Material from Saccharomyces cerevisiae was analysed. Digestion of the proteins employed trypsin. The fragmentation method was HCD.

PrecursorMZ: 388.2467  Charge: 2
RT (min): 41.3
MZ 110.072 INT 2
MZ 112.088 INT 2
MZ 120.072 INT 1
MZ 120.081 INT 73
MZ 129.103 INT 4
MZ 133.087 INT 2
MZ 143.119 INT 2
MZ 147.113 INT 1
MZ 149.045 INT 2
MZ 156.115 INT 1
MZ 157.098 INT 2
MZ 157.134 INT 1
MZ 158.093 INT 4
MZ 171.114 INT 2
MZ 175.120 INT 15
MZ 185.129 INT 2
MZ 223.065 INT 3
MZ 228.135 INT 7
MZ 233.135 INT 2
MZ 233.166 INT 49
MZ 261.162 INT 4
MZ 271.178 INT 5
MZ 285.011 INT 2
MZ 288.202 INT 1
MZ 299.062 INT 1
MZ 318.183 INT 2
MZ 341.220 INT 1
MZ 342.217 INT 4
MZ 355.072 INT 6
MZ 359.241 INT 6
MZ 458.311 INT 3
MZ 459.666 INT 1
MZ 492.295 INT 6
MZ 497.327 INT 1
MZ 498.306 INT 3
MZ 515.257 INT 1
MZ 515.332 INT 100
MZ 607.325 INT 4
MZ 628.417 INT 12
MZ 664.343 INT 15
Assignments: y1 = 175.120, y2 = 288.202, y3 = 359.241, y4 = 458.311, y5 = 515.332, y6 = 628.417, b2 = 261.162, b3 = 318.183, y1-NH3 = 158.093, y2-NH3 = 271.178, y3-NH3 = 342.217, y5-NH3 = 498.306, a2 = 233.166, internal-GV-CO = 129.103, internal-IG-CO = 143.119, internal-GV = 157.098, internal-AL-CO = 157.134, internal-IG = 171.114, internal-AL = 185.129, internal-GVA = 228.135, internal-IGVA = 341.220, immonium R-NH3 = 112.088, immonium F = 120.081
Proposed peptide: FIGVALR
Certainty: 0.99
Mods: none
Formula: C37H62N10O8
Monoisotopic mass: 774.4752 Da
Share of listed intensity explained: 85%
Backbone bonds with an ion: 6 of 6
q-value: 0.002
Protein match: Large ribosomal subunit protein bL27m (MRP7, P12687)
Protein positions: 106-112
Species: Saccharomyces cerevisiae
Neutral mass: 774.479 Da